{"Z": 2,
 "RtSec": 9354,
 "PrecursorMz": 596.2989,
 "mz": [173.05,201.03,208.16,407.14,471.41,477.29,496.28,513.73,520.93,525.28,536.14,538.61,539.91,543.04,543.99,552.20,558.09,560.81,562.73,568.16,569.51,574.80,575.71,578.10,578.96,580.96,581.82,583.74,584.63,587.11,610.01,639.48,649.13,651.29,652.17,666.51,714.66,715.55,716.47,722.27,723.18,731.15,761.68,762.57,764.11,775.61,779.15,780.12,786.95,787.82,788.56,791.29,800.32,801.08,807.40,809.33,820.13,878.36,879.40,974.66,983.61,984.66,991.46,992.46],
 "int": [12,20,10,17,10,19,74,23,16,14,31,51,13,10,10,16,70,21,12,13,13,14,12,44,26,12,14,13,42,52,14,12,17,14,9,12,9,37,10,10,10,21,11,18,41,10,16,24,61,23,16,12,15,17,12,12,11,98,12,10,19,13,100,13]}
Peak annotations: 407.14 y3 +EMK, 536.14 y4 +E, 649.13 y5 +I, 764.11 y6 +D, 878.36 y7 +N, 991.46 y8 +L, 496.28 y8^2, 201.03 b2 +SL, 525.28 b5-H2O, 173.05 a2, 587.11 precursor-H2O^2, 879.40 y7+i, 992.46 y8+i
First choice: SLLNDIEEMK
How sure: near certain
Other candidates: none close
Mods: none
Theoretical neutral mass: 1190.5853 Da
Intensity explained: 35%
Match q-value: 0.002
Cleavage: one end was not made by the enzyme
Order taken from the database: S1-L2, E8-K10

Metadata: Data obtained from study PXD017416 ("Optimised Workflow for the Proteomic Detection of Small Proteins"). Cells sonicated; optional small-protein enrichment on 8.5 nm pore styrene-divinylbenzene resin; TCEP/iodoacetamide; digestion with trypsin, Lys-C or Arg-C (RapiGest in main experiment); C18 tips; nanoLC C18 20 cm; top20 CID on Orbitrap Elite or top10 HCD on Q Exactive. Recorded for this sample: organism: Bacillus subtilis; strain: 168 trp+; material: cells; extract: Arg-C digest; method: LTQ Orbitrap Elite, CID. enzyme=trypsin. Precursor fragmentation: CID. Fragment m/z values are accurate only to about 0.5.